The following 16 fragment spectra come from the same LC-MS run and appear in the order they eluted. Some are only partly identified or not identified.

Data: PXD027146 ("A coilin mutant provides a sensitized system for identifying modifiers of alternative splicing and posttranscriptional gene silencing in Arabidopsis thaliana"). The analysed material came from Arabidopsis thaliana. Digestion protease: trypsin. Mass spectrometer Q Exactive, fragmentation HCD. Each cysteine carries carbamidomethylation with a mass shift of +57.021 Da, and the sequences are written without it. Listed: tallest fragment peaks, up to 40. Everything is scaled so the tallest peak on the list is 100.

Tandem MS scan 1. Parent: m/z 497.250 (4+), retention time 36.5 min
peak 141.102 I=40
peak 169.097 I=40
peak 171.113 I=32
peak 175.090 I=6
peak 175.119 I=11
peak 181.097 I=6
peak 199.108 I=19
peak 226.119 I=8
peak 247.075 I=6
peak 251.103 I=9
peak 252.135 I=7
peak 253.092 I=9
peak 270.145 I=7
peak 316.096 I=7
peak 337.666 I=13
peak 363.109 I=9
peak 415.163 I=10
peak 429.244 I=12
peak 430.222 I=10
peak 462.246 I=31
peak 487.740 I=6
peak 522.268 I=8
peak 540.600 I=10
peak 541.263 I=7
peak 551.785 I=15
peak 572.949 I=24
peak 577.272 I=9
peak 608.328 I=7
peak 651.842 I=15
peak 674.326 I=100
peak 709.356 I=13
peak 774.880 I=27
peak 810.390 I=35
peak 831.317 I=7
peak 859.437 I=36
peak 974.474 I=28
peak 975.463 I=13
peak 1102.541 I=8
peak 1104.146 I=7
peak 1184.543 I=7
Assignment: APTPAMDSLKDGKPDTWR
Confidence: 99%
Chemical formula: C86H136N24O28S
Calculated monoisotopic mass: 1984.9677 Da
Explained intensity: 85%
Cleavages seen: 14 of 17
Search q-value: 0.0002
Fragment annotation:
141.102  a2
169.097  b2
171.113  int PT-28
175.119  y1
181.097  int PT-18
199.108  int PT
247.075  int MD
252.135  b3-18
270.145  b3
337.666  y5^2
415.163  int PAMD
429.244  int KDGK
430.222  y7^2
462.246  y3
487.740  y8^2
540.600  y14^3
551.785  y9^2
572.949  y15^3
577.272  y4
608.328  y10^2
651.842  y11^2
674.326  y5
709.356  y12^2
774.880  y13^2
810.390  y14^2
859.437  y7
974.474  y8

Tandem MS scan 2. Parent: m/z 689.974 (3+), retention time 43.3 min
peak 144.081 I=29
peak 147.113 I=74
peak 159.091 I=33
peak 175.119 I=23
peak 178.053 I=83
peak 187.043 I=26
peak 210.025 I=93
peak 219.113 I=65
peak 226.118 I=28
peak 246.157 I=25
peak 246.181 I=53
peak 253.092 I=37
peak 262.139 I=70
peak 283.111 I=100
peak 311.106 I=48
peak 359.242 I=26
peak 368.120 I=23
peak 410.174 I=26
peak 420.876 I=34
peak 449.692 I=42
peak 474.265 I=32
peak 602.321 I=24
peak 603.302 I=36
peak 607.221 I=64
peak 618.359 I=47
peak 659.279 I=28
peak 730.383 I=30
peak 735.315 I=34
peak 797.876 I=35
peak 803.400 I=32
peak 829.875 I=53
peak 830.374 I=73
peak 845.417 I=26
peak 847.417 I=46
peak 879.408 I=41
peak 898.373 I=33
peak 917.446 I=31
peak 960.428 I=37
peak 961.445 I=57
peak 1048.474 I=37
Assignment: M(ox)YVTM(ox)DRYENDWSVVK
Confidence: 90%
Chemical formula: C90H134N22O30S2
Calculated monoisotopic mass: 2066.9078 Da
Explained intensity: 36%
Cleavages seen: 5 of 15
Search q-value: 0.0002
Fragment annotation:
147.113  y1
159.091  W immonium
246.181  y2
283.111  a2
311.106  b2
410.174  b3
618.359  y5
797.876  y13-64^2
829.875  y13^2
830.374  y13^2 iso1
847.417  y14-64^2
879.408  y14^2

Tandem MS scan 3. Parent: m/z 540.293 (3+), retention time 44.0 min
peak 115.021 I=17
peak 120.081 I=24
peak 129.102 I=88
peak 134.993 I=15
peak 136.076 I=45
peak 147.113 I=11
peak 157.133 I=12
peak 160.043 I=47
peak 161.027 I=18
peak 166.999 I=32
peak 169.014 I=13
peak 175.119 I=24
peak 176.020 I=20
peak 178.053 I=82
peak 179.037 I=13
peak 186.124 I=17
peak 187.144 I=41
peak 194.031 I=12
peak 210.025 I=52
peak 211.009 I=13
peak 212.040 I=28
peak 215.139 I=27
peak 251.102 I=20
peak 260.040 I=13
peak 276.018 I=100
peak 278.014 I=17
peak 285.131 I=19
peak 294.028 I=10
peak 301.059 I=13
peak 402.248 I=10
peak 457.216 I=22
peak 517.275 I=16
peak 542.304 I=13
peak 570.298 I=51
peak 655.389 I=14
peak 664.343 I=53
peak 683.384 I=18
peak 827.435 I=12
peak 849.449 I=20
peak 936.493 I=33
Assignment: EDIVLISTWLNTSK
Confidence: 60%
Fragment annotation:
129.102  y1-18
147.113  y1
683.384  b6
849.449  y7
936.493  y8

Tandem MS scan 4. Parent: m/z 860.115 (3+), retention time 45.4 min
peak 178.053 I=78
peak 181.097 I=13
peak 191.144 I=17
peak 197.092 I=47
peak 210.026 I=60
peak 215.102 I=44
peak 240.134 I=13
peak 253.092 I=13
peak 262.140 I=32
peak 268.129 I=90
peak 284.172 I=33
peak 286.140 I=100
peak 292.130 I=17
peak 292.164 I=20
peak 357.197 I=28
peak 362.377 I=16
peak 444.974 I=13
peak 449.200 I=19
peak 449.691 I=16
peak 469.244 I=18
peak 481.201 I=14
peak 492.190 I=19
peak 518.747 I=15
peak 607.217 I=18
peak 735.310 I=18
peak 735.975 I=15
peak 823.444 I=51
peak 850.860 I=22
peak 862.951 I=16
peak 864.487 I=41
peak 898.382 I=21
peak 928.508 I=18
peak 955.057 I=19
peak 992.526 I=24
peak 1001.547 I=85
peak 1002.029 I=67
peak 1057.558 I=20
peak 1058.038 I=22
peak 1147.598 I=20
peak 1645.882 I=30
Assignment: (ac)-ATAYQPMKPGKAGLEEPLEQIHK
Confidence: 90%
Chemical formula: C115H184N30O35S
Calculated monoisotopic mass: 2577.3261 Da
Explained intensity: 49%
Cleavages seen: 7 of 22
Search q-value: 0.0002
Fragment annotation:
197.092  b2-18
215.102  b2
268.129  b3-18
284.172  y2
286.140  b3
292.130  int YQ
357.197  int PMK
449.200  b4
823.444  y15^2
864.487  y7
992.526  y18-18^2
1001.547  y18^2
1645.882  y15

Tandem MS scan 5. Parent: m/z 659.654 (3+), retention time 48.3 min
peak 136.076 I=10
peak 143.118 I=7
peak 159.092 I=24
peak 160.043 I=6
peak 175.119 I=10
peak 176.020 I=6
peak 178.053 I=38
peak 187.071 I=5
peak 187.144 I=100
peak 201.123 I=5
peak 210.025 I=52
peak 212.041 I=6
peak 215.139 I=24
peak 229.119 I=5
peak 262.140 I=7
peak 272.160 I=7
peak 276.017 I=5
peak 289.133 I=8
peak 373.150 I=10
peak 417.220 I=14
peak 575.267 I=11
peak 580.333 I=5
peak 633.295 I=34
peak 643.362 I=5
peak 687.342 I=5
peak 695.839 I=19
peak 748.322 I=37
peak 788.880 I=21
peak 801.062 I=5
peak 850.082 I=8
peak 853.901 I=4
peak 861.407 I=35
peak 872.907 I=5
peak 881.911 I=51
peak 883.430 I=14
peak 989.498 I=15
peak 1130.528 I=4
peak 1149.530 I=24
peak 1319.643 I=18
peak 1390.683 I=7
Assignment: TLGEWAGLCKIDSEGNAR
Confidence: 99%
Chemical formula: C83H133N25O29S
Calculated monoisotopic mass: 1975.9422 Da
Explained intensity: 72%
Cleavages seen: 12 of 17
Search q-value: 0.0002
Fragment annotation:
159.092  W immonium
175.119  y1
187.071  int GE
187.144  a2
201.123  int ID-28
215.139  b2
229.119  int ID
272.160  b3
289.133  int CK
373.150  int GEW
417.220  y4
575.267  y10^2
633.295  y6
695.839  y13^2
748.322  y7
788.880  y14^2
861.407  y8
872.907  y16-18^2
881.911  y16^2
989.498  y9
1149.530  y10
1319.643  y12
1390.683  y13

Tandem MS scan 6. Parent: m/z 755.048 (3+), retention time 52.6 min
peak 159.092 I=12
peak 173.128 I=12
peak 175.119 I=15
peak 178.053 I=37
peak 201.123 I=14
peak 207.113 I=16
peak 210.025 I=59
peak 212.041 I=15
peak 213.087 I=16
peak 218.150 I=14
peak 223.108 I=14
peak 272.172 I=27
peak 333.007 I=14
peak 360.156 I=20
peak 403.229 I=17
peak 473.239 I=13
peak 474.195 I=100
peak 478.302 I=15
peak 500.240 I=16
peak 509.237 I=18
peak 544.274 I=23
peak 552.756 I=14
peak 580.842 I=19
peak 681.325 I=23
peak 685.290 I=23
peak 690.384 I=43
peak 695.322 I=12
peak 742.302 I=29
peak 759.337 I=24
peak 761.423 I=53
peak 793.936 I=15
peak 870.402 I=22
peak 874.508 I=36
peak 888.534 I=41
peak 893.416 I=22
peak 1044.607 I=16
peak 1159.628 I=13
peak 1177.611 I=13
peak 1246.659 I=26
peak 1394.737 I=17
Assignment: SRDDPNGKFSDGLIAPDFLAK
Confidence: 99%
Chemical formula: C100H155N27O33
Calculated monoisotopic mass: 2262.1281 Da
Explained intensity: 59%
Cleavages seen: 12 of 20
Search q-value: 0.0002
Fragment annotation:
201.123  y2-17
213.087  int DP
218.150  y2
360.156  int PDF
473.239  int PDFL
474.195  b4
478.302  y4
500.240  b9-18^2
509.237  b9^2
544.274  int PDFLA
552.756  b10^2
685.290  b6
690.384  y6
695.322  b13^2
742.302  b7
761.423  y7
870.402  b8
874.508  y8
893.416  b17^2
1044.607  y10
1159.628  y11
1246.659  y12

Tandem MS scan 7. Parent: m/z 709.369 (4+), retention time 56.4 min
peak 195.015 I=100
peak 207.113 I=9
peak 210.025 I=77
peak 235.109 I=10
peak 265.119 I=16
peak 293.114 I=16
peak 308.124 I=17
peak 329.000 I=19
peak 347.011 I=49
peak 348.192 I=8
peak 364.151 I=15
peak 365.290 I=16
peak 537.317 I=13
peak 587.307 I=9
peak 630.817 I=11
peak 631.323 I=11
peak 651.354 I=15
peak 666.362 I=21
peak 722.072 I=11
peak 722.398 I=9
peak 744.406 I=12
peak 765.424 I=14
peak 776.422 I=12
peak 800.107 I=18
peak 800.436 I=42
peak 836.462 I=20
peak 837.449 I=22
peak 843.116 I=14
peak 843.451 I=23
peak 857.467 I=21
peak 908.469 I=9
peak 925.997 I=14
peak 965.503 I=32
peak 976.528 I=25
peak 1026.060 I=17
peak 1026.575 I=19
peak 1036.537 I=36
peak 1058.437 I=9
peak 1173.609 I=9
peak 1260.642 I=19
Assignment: SGYEAYLVTHNLLISHAEAVEAYRK
Confidence: 99%
Chemical formula: C128H196N34O39
Calculated monoisotopic mass: 2833.4399 Da
Explained intensity: 59%
Cleavages seen: 17 of 24
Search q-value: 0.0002
Fragment annotation:
207.113  int AY-28
235.109  int AY
265.119  int YE-28
293.114  int YE
308.124  b3
348.192  int AYL
364.151  int YEA
537.317  y4
587.307  y10^2
630.817  y11^2
631.323  y11^2 iso1
651.354  y17^3
666.362  y5
722.072  y19^3
765.424  y6
776.422  y20^3
800.107  y21^3
800.436  y14^2
836.462  y7
843.116  y22^3
843.451  y22^3 iso1
857.467  y15^2
925.997  y16^2
965.503  y8
976.528  y17^2
1026.060  y18^2
1036.537  y9
1173.609  y10
1260.642  y11

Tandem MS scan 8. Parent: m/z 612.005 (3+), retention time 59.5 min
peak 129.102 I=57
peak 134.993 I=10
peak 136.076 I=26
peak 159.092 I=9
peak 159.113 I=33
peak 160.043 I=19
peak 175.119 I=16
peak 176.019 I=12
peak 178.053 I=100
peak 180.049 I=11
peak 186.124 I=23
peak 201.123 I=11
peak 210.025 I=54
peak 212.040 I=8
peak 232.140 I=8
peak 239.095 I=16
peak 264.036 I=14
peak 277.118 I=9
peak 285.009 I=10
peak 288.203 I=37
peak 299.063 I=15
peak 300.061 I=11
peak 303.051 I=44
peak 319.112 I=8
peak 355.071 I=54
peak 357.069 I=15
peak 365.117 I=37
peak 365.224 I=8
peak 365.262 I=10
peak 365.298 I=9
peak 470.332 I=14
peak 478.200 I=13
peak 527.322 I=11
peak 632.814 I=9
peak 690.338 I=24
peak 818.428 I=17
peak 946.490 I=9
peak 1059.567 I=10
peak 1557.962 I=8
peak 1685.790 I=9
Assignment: GKEFLSIIQKAESDLR
Confidence: 90%
Chemical formula: C81H136N22O26
Calculated monoisotopic mass: 1832.9996 Da
Explained intensity: 17%
Cleavages seen: 7 of 15
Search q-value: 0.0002
Fragment annotation:
175.119  y1
186.124  b2
288.203  y2
690.338  y6
818.428  y7
946.490  y8
1059.567  y9

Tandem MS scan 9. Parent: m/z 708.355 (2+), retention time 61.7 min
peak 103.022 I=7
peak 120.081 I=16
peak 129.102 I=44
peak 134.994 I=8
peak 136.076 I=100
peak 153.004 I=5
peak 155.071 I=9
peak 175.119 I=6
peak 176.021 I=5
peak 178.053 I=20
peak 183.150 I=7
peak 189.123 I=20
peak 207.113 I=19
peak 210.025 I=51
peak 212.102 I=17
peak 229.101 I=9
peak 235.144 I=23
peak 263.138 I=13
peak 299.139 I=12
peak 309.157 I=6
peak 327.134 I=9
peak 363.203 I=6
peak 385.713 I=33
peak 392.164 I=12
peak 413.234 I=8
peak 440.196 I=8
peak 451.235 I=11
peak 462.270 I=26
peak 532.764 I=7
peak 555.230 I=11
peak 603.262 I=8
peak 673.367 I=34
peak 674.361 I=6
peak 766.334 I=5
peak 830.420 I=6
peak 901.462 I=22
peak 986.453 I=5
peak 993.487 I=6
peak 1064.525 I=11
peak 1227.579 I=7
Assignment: SFKVPNPMYYVA
Confidence: 99%
Chemical formula: C68H98N14O17S
Calculated monoisotopic mass: 1414.6955 Da
Explained intensity: 69%
Cleavages seen: 7 of 11
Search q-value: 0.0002
Fragment annotation:
120.081  F immonium
136.076  Y immonium
189.123  y2
207.113  a2
212.102  int PN
229.101  int PM
235.144  int YV-28
263.138  int YV
299.139  int YY-28
309.157  int PNP
327.134  int YY
363.203  b3
385.713  b7^2
392.164  int PMY
440.196  int PNPM
451.235  b8^2
462.270  b4
532.764  b9^2
555.230  int PMYY
603.262  int PNPMY
673.367  b6
901.462  b8
1064.525  b9
1227.579  b10

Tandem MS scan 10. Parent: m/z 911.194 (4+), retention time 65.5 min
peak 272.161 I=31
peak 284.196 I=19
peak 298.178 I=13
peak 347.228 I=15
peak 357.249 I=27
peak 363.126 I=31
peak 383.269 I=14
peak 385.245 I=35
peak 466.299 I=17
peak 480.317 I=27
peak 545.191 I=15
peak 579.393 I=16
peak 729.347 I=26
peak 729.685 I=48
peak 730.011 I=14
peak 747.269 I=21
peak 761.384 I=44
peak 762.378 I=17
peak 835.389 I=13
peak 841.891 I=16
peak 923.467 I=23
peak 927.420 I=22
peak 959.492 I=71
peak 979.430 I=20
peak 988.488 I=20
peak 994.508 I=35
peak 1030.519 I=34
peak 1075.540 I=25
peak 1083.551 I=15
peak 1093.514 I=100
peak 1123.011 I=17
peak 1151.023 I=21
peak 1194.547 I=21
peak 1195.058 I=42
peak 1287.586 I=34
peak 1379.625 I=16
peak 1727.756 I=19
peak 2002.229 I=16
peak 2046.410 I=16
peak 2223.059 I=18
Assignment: TIGLIVLDGWGESDPDQYNCIHKAPTPAMDSLK
Confidence: 90%
Chemical formula: C160H249N41O52S2
Calculated monoisotopic mass: 3640.7542 Da
Explained intensity: 61%
Cleavages seen: 11 of 32
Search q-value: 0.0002
Fragment annotation:
272.161  b3
284.196  int IGL
347.228  y3
357.249  a4
385.245  b4
480.317  b5-18
579.393  b6-18
729.347  y19^3
729.685  y19^3 iso1
761.384  y7
923.467  y16^2
959.492  y9
1030.519  y10
1093.514  y19^2
1151.023  y20^2
1194.547  y21^2
1195.058  y21^2 iso1
1287.586  y23^2

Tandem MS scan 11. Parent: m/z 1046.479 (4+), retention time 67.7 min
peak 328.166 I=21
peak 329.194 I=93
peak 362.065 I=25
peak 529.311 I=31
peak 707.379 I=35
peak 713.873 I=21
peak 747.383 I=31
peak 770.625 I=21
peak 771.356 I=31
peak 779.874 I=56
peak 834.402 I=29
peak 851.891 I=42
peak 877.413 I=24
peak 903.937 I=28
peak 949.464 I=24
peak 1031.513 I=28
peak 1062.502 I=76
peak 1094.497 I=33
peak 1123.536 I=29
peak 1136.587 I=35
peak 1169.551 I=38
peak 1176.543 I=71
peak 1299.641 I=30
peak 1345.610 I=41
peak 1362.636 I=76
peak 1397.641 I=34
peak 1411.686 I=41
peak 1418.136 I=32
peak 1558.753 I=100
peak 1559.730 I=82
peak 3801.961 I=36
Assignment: (ac)-MDPYKYRPASSYNSPFFTTNSGAPVWNNNSSMTVGPR
Confidence: 90%
Chemical formula: C185H268N50O58S2
Calculated monoisotopic mass: 4181.9000 Da
Explained intensity: 53%
Cleavages seen: 9 of 36
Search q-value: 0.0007
Fragment annotation:
329.194  y3
529.311  y5
747.383  y7
771.356  y14-17^2
779.874  y14^2
851.891  b14^2
1062.502  y10
1169.551  y32^3
1176.543  y11
1345.610  y12-17
1362.636  y12
1558.753  y14

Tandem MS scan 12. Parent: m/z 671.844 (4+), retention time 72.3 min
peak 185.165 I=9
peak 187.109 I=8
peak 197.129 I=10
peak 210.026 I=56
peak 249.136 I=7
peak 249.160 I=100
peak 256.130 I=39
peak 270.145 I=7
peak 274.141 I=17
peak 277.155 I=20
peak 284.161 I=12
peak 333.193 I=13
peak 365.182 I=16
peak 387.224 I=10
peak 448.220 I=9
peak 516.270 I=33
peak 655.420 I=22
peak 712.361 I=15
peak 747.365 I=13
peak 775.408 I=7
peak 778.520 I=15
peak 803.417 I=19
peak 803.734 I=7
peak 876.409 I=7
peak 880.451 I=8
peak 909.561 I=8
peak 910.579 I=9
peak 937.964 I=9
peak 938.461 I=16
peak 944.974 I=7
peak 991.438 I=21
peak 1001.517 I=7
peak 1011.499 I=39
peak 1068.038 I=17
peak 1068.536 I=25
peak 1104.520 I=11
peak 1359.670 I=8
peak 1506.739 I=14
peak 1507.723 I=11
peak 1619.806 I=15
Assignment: YLSSVLFDELRKEAEEMKPVSVD
Confidence: 90%
Chemical formula: C119H190N28O40S
Calculated monoisotopic mass: 2683.3415 Da
Explained intensity: 57%
Cleavages seen: 8 of 22
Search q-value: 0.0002
Fragment annotation:
249.160  a2
256.130  int SSV-18
274.141  int SSV
277.155  b2
284.161  int PVS
387.224  int LSSV
516.270  y5
712.361  y18^3
775.408  y7
803.417  y21^3
880.451  y15^2
937.964  y16^2
938.461  y16^2 iso1
1011.499  y17^2
1068.038  y18^2
1068.536  y18^2 iso1
1104.520  y10
Apparently also in the isolation window: IKPLAALAMIDEGELDWK (3+, m/z 671.70): y2 333.193, y3 448.220, y6 747.365, b8 778.520, y7 876.409, b9 909.561, y8 991.438

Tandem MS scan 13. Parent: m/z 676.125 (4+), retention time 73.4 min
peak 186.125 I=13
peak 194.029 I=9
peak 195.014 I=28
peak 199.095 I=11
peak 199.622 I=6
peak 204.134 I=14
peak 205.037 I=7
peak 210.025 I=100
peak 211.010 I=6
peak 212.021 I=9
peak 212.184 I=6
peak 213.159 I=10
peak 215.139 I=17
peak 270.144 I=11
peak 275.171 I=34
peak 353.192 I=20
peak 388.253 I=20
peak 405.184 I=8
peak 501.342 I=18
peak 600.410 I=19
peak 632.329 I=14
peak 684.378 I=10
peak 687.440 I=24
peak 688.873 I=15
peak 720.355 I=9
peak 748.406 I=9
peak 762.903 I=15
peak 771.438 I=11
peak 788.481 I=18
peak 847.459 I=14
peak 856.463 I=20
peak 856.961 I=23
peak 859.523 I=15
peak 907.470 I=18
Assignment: EIGKFQGVVEHGLFLGMATSVIIAGK
Confidence: 90%
Chemical formula: C124H201N31O34S
Calculated monoisotopic mass: 2700.4673 Da
Explained intensity: 52%
Cleavages seen: 9 of 25
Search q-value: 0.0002
Fragment annotation:
186.125  y2-18
204.134  y2
213.159  int VI
215.139  a2
275.171  y3
388.253  y4
501.342  y5
600.410  y6
632.329  b12-18^2
687.440  y7
688.873  b13-18^2
762.903  b14-17^2
788.481  y8
847.459  b16-18^2
856.463  b16^2
856.961  b16^2 iso1
859.523  y9

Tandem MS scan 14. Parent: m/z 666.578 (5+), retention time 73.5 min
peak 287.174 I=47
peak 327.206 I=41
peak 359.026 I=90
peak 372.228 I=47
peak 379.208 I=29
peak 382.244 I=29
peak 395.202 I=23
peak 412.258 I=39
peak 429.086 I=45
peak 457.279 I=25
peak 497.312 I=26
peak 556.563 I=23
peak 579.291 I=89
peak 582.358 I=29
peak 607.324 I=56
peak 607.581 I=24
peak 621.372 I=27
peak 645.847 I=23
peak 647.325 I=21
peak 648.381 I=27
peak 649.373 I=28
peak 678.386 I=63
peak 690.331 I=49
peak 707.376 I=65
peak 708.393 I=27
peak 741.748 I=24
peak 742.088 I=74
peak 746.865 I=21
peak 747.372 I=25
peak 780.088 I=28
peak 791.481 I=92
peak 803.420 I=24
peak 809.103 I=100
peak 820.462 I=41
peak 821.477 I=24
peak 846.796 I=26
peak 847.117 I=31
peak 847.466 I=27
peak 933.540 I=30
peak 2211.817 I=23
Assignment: GTVHLIGLLSDGGVHSRLDQVQLLLKGFAER
Confidence: 90%
Chemical formula: C148H246N44O43
Calculated monoisotopic mass: 3327.8415 Da
Explained intensity: 38%
Cleavages seen: 11 of 30
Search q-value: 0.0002
Fragment annotation:
395.202  b4
579.291  y5
621.372  b6
678.386  b7
707.376  y6
741.748  y20^3
780.088  y21^3
791.481  b8
809.103  y22^3
820.462  y7
846.796  y23^3
933.540  y8

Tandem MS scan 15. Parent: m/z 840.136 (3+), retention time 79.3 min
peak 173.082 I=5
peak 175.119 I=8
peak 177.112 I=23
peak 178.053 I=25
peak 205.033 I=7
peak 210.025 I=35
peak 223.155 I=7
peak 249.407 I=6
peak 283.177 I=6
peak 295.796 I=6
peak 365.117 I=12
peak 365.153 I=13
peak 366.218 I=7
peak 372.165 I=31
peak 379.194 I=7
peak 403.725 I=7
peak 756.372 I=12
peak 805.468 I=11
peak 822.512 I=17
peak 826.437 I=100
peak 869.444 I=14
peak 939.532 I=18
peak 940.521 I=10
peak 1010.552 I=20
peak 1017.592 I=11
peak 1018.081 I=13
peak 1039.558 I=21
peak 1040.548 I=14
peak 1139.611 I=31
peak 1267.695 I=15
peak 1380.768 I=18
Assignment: YAHIGDVIVAVIKEAIPNTPLER
Confidence: 99%
Chemical formula: C115H188N30O33
Calculated monoisotopic mass: 2517.3955 Da
Explained intensity: 56%
Cleavages seen: 12 of 22
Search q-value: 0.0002
Fragment annotation:
175.119  y1
372.165  b3
756.372  b7
826.437  y7
869.444  b8
939.532  y8
1010.552  y9
1017.592  y19^2
1039.558  b10
1139.611  y10
1267.695  y11
1380.768  y12

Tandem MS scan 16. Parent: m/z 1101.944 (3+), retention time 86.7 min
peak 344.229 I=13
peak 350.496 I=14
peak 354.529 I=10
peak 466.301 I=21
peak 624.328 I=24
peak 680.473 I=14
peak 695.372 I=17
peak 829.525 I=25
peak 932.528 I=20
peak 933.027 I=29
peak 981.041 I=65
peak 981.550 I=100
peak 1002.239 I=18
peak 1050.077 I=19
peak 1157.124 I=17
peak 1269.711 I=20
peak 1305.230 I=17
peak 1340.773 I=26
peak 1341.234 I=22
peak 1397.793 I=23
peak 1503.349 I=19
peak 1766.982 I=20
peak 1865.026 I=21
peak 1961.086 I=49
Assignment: NADPLLAALIDVHPPPTFESFKTPFLALIR
Confidence: 60%
Fragment annotation:
466.301  int PLLAA
624.328  b6
695.372  b7
829.525  y7
932.528  y16^2
933.027  y16^2 iso1
981.041  y17^2
981.550  y17^2 iso1
1269.711  y22^2
1305.230  y23^2
1766.982  y15
1865.026  b18-18
1961.086  y17